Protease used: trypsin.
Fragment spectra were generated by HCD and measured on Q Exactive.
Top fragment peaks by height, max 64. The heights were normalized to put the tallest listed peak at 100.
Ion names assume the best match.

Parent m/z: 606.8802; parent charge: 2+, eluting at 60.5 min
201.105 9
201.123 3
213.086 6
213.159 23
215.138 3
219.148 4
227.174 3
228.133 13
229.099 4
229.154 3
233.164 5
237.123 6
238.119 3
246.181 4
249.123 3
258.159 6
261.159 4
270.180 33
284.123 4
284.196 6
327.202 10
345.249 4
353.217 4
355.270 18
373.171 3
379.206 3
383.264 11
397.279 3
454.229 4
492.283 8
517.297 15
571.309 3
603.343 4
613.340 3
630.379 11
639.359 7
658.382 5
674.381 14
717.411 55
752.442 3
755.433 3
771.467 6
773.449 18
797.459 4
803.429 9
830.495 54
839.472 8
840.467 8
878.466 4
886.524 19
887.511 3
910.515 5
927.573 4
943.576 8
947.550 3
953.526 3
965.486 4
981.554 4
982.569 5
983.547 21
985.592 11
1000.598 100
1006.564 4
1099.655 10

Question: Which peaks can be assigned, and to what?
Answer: [(246.181, "y2"), (345.249, "y3"), (517.297, "y5"), (630.379, "y6"), (717.411, "y7"), (830.495, "y8"), (943.576, "y9"), (1000.598, "y10"), (213.159, "b2"), (270.180, "b3"), (383.264, "b4"), (229.154, "y2-NH3"), (355.270, "a4"), (201.123, "internal IS"), (227.174, "internal LI"), (284.196, "internal GLI"), (373.171, "internal SIGD")]

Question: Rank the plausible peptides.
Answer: LVGLISIGDVVK, 99%

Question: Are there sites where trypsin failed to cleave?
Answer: No missed cleavages.

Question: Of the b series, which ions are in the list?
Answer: b2, b3 and b4.

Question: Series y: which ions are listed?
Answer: y2, y3, y5, y6, y7, y8, y9 and y10.